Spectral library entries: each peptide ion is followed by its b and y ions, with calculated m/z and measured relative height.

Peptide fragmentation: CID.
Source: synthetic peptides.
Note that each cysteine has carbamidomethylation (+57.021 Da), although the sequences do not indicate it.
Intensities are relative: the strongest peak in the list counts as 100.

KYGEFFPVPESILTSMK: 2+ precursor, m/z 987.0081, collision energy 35
278.153 1% "y2"
292.166 1% "b2"
349.187 1% "b3"
365.185 2% "y3"
466.233 5% "y4"
478.230 3% "b4"
503.268 2% "y9(2+)"
579.317 6% "y5"
601.328 1% "y11(2+)"
625.298 8% "b5"
641.311 2% "b11(2+)"
674.863 2% "y12(2+)"
692.401 2% "y6"
697.853 1% "b12(2+)"
748.397 1% "y13(2+)"
754.395 7% "b13(2+)"
772.366 31% "b6"
779.433 6% "y7"
841.429 4% "y15(2+)"
848.435 2% "b15(2+)"
869.419 3% "b7"
908.476 2% "y8"
913.955 2% "b16(2+)"
922.961 4% "y16(2+)"
968.488 37% "b8"
1005.529 39% "y9"
1065.540 1% "b9"
1104.597 4% "y10"
1194.583 4% "b10"
1201.650 100% "y11"
1281.615 2% "b11"
1348.718 29% "y12"
1394.699 5% "b12"
1495.786 11% "y13"
1507.783 5% "b13"
1608.831 3% "b14"
1624.829 2% "y14"
1681.851 6% "y15"
1695.863 2% "b15"
1826.903 2% "b16"
1844.914 3% "y16"

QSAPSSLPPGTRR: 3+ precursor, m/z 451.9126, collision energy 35
175.119 1% "y1"
216.098 6% "b2"
245.148 1% "y4(2+)"
287.135 5% "b3"
293.675 3% "y5(2+)"
331.220 1% "y2"
342.201 100% "y6(2+)"
384.188 1% "b4"
398.743 28% "y7(2+)"
442.259 54% "y8(2+)"
471.220 2% "b5"
485.775 32% "y9(2+)"
489.289 2% "y4"
534.301 81% "y10(2+)"
558.252 1% "b6"
569.820 18% "y11(2+)"
586.342 4% "y5"
590.309 32% "b12(2+)"
613.336 9% "y12(2+)"
671.336 2% "b7"
683.395 1% "y6"
865.441 1% "b9"

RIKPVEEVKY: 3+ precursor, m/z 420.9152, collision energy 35
182.081 64% "y1"
199.647 1% "b3(2+)"
205.126 1% "y3(2+)"
248.174 12% "b4(2+)"
269.647 1% "y4(2+)"
270.192 12% "b2"
297.708 41% "b5(2+)"
310.176 15% "y2"
334.169 1% "y5(2+)"
362.229 12% "b6(2+)"
383.703 2% "y6(2+)"
398.287 56% "b3"
409.245 60% "y3"
426.751 19% "b7(2+)"
432.229 11% "y7(2+)"
476.285 67% "b8(2+)"
495.340 1% "b4"
496.277 2% "y8(2+)"
538.287 11% "y4"
540.332 100% "b9(2+)"
552.819 2% "y9(2+)"
594.409 9% "b5"
667.330 29% "y5"
723.451 7% "b6"
766.398 3% "y6"
852.494 12% "b7"
863.451 2% "y7"
951.562 28% "b8"
991.546 1% "y8"

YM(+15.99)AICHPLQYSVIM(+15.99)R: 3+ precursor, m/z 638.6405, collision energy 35
267.657 1% "y4(2+)"
311.106 8% "b2"
311.173 8% "y5(2+)"
322.154 1% "y2"
382.143 5% "b3"
392.705 1% "y6(2+)"
396.662 1% "b6(2+)"
435.238 3% "y3"
445.188 1% "b7(2+)"
456.734 1% "y7(2+)"
495.227 2% "b4"
501.730 4% "b8(2+)"
513.276 1% "y8(2+)"
534.307 4% "y4"
561.802 11% "y9(2+)"
565.760 7% "b9(2+)"
621.339 14% "y5"
630.332 10% "y10(2+)"
647.291 1% "b10(2+)"
655.258 1% "b5"
690.807 2% "b11(2+)"
710.347 16% "y11(2+)"
740.342 1% "b12(2+)"
766.889 16% "y12(2+)"
784.402 9% "y6"
792.317 5% "b6"
796.884 1% "b13(2+)"
802.408 100% "y13(2+)"
870.401 1% "b14(2+)"
875.925 7% "y14(2+)"
889.370 1% "b7"
912.461 5% "y7"
1002.454 1% "b8"
1025.545 1% "y8"
1122.598 3% "y9"
1130.512 1% "b9"
1259.656 1% "y10"
1293.575 1% "b10"
1380.608 1% "b11"
1419.687 1% "y11"
1479.676 1% "b12"